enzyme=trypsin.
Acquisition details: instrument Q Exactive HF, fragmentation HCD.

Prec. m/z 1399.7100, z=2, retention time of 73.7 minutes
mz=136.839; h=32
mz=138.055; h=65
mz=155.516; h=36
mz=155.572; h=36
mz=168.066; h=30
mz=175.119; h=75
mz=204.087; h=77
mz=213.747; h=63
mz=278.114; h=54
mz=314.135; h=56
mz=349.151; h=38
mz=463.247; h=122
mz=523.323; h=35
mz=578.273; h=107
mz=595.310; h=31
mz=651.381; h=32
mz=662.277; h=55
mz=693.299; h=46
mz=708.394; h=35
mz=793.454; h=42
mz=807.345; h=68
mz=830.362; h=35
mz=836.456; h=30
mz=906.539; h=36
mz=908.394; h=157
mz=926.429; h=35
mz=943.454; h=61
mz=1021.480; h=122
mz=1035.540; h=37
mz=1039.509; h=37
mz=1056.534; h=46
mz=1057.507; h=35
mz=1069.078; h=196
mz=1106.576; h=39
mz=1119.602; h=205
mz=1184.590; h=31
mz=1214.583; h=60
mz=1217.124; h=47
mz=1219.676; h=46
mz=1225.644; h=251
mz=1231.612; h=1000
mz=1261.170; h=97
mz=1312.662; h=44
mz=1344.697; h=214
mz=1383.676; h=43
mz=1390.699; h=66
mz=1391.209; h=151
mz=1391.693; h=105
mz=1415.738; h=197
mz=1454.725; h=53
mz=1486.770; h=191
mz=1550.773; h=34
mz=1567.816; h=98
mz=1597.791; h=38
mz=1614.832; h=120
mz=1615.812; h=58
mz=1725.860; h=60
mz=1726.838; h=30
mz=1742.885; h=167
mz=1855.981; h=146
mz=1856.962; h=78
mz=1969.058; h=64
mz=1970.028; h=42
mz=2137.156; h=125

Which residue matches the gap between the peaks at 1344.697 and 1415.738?
Gap 71.041: alanine (A), residue mass 71.037.

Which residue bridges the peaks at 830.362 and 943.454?
The separation is 113.092, consistent with leucine or isoleucine (L/I) at residue mass 113.084.

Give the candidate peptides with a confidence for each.
YNAPDTPALLQQAALPLLTNDDC[Carbamidomethyl]KR 0.99

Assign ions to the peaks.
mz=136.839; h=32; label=?
mz=138.055; h=65; label=?
mz=155.516; h=36; label=?
mz=155.572; h=36; label=?
mz=168.066; h=30; label=?
mz=175.119; h=75; label=y1+
mz=204.087; h=77; label=?
mz=213.747; h=63; label=?
mz=278.114; h=54; label=b2+
mz=314.135; h=56; label=internal PDT
mz=349.151; h=38; label=b3+
mz=463.247; h=122; label=y3+
mz=523.323; h=35; label=internal PALLQ
mz=578.273; h=107; label=y4+
mz=595.310; h=31; label=internal PDTPAL
mz=651.381; h=32; label=internal PALLQQ
mz=662.277; h=55; label=b6+
mz=693.299; h=46; label=y5+
mz=708.394; h=35; label=?
mz=793.454; h=42; label=?
mz=807.345; h=68; label=y6+
mz=830.362; h=35; label=b8+
mz=836.456; h=30; label=?
mz=906.539; h=36; label=?
mz=908.394; h=157; label=y7+
mz=926.429; h=35; label=b9-NH3+
mz=943.454; h=61; label=b9+
mz=1021.480; h=122; label=y8+
mz=1035.540; h=37; label=?
mz=1039.509; h=37; label=b10-NH3+
mz=1056.534; h=46; label=b10+
mz=1057.507; h=35; label=?
mz=1069.078; h=196; label=y19++
mz=1106.576; h=39; label=?
mz=1119.602; h=205; label=y20++
mz=1184.590; h=31; label=b11+
mz=1214.583; h=60; label=y10-NH3+
mz=1217.124; h=47; label=y22-NH3++
mz=1219.676; h=46; label=?
mz=1225.644; h=251; label=y22++
mz=1231.612; h=1000; label=y10+
mz=1261.170; h=97; label=y23++
mz=1312.662; h=44; label=b12+
mz=1344.697; h=214; label=y11+
mz=1383.676; h=43; label=b13+
mz=1390.699; h=66; label=parent-H2O++
mz=1391.209; h=151; label=parent-NH3++
mz=1391.693; h=105; label=?
mz=1415.738; h=197; label=y12+
mz=1454.725; h=53; label=b14+
mz=1486.770; h=191; label=y13+
mz=1550.773; h=34; label=b15-NH3+
mz=1567.816; h=98; label=b15+
mz=1597.791; h=38; label=y14-NH3+
mz=1614.832; h=120; label=y14+
mz=1615.812; h=58; label=?
mz=1725.860; h=60; label=y15-NH3+
mz=1726.838; h=30; label=?
mz=1742.885; h=167; label=y15+
mz=1855.981; h=146; label=y16+
mz=1856.962; h=78; label=?
mz=1969.058; h=64; label=y17+
mz=1970.028; h=42; label=?
mz=2137.156; h=125; label=y19+